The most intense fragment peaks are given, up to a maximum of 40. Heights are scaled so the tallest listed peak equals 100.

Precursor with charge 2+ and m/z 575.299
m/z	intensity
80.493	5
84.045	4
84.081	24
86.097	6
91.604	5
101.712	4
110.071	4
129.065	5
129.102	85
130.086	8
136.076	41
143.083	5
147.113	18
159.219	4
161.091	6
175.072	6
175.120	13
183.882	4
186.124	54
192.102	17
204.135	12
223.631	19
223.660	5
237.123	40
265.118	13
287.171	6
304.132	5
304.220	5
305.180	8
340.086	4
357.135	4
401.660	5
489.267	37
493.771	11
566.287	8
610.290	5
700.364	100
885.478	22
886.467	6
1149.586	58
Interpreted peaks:
immonium K-NH3	84.081
y1-H2O	129.102
y1-NH3	130.086
immonium Y	136.076
y1	147.113
y2-H2O	186.124
y2	204.135
a2	237.123
b2	265.118
y3-H2O	287.171
b3-H2O	304.132
y3	305.180
y5	489.267
y10++	493.771
p-H2O++	566.287
y7	700.364
y9	885.478
p	1149.586
Peptide call: YTGKPNPSTGK [0.99]
Modifications: none
Molecular formula: C50H80N14O17
Monoisotopic mass: 1148.5826 Da
Bonds covered: 7 of 10
From protein: Isocitrate dehydrogenase [NAD] subunit 2, mitochondrial (IDH2, P28241)
Protein's organism: Saccharomyces cerevisiae

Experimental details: The study's record names Chlamydomonas reinhardtii and Saccharomyces cerevisiae. Sample details: material: cell lysate; medium: full medium with 2% glucose; extract: GFP-Trap co-immunoprecipitation, on-bead tryptic digest. Cleavage enzyme: trypsin. Mass spectrometer used: Q Exactive HF. Processing: isotope clusters collapsed and converted to charge 1; other peaks left as measured.